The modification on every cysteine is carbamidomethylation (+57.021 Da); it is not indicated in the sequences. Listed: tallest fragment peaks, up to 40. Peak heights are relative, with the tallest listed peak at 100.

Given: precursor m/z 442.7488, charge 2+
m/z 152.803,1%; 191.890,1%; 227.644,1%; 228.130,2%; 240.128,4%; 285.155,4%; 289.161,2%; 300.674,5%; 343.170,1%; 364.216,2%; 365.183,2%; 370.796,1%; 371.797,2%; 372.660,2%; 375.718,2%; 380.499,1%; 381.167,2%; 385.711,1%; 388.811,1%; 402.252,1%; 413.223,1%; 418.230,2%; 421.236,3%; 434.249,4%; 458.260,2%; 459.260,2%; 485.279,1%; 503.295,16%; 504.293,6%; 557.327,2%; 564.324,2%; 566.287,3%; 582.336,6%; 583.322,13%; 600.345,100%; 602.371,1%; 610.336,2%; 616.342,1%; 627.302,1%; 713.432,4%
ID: GNIPTLNR
Reliability: very strong
Formula: C37H65N13O12
Monoisotopic mass: 883.4876 Da
Precursor error: -5.1 ppm
Explained intensity: 73%
Protein: Acetyl-CoA carboxylase 1 (ACACA, Q13085)
Species: Homo sapiens
Residues the ladder does not order: G1-N2, N7-R8
Fragment ions: 285.155 (b(3)), 289.161 (y(2)), 300.674 (y(5)(2+)), 365.183 (b(4)-NH3), 402.252 (y(3)), 485.279 (y(4)-H2O), 503.295 (y(4)), 582.336 (y(5)-H2O), 583.322 (y(5)-NH3), 600.345 (y(5)), 713.432 (y(6))

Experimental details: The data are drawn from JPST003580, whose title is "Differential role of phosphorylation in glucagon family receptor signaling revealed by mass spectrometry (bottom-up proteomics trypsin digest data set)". The sample derives from Homo sapiens. Experimental condition: strain: FreeStyle 293-F; material: cells; treatment: GIP (1-42); dose: 1 µM; time: 10 min. Peptides were generated by digestion with trypsin.